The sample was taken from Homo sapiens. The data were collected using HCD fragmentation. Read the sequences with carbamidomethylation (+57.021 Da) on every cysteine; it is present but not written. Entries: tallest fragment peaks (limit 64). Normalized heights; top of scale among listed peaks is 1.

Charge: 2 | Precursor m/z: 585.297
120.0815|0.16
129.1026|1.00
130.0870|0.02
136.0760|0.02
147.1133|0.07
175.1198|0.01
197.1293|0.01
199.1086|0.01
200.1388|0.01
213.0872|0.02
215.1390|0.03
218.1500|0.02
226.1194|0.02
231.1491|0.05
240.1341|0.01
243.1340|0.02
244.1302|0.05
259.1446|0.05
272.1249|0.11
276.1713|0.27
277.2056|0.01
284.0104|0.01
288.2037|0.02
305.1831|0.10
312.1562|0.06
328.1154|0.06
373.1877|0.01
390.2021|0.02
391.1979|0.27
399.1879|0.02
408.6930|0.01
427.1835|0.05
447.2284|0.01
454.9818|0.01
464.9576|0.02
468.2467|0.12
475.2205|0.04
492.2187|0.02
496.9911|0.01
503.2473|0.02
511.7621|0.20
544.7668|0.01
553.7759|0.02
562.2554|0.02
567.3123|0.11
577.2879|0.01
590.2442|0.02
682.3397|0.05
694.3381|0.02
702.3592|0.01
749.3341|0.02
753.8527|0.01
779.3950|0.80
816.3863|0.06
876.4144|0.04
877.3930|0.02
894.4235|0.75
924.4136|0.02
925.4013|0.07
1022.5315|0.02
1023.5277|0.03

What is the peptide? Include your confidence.
FKDPDVYSAK, 99%

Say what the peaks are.
* 120.0815 = immonium F
* 129.1026 = y1-18
* 130.0870 = y1-17
* 136.0760 = immonium Y
* 147.1133 = y1
* 200.1388 = y2-18
* 213.0872 = internal DP
* 218.1500 = y2
* 244.1302 = internal KD
* 259.1446 = b2-17
* 276.1713 = b2
* 305.1831 = y3
* 312.1562 = internal PDV
* 328.1154 = internal DPD
* 373.1877 = b3-18
* 390.2021 = y7(2+)
* 391.1979 = b3
* 427.1835 = internal DPDV
* 468.2467 = y4
* 475.2205 = internal PDVY
* 511.7621 = y9(2+)
* 562.2554 = internal PDVYS
* 567.3123 = y5
* 682.3397 = y6
* 779.3950 = y7
* 876.4144 = y8-18
* 877.3930 = y8-17
* 894.4235 = y8

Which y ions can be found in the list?
y1, y2, y3, y4, y5, y6, y7, y8 and y9.

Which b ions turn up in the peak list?
b2 and b3.

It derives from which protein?
Carbohydrate sulfotransferase 10 (CHST10, O43529), residues 29 to 38.

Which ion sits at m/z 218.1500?
You are looking at y2 at m/z 218.1500, which corresponds to the last 2 residues (AK), charge 1+.